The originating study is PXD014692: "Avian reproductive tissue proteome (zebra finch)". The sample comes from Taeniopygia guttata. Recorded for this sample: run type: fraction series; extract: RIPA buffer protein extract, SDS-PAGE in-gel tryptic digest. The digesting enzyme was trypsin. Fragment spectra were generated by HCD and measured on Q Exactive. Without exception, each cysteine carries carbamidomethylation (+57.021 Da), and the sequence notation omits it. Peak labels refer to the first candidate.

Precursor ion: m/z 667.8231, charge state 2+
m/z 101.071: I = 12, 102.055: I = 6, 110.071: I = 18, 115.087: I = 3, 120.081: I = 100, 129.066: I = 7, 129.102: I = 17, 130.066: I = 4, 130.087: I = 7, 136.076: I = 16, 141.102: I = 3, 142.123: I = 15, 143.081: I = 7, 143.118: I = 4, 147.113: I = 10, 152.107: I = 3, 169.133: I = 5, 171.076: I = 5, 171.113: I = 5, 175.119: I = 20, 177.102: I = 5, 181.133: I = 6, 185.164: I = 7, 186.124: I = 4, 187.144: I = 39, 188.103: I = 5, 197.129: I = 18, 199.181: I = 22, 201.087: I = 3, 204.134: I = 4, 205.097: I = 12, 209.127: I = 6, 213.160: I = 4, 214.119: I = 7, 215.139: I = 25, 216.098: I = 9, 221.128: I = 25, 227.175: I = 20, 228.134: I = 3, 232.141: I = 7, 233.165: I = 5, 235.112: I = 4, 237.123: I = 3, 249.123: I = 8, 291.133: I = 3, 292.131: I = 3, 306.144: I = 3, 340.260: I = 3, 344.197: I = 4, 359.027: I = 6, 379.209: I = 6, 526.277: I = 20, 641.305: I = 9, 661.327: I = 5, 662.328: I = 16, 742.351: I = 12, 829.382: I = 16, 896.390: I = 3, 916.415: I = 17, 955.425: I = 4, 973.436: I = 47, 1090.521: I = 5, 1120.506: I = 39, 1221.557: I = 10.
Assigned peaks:
m/z 120.08: imm. F
m/z 973.44: y9
m/z 1120.51: y10
m/z 187.14: a2
m/z 215.14: b2
m/z 221.13: internal TF-CO
m/z 526.28: y4
m/z 175.12: y1
m/z 197.13: b2-H2O
m/z 916.42: y8
m/z 829.38: y7
m/z 205.10: internal FG
m/z 742.35: y6
m/z 1221.56: y11
m/z 641.31: y5
m/z 249.12: internal TF
m/z 232.14: y2
m/z 379.21: y3
m/z 177.10: internal FG-CO
m/z 344.20: b3-H2O
m/z 955.43: y9-H2O
m/z 292.13: internal FGS
m/z 306.14: internal TFG
Assignment: ITFGSSTDFFGR, probability 99%
PTMs: none | Elemental formula: C61H87N15O19 | Calculated monoisotopic mass: 1333.6303 Da | Matched intensity: 60% | Protein: Nuclear receptor 2C2-associated protein (NR2C2AP, A0A674GKT9) | Residues: 331-342 | Protein's organism: Taeniopygia guttata | Precursor neutral mass: 1333.632 Da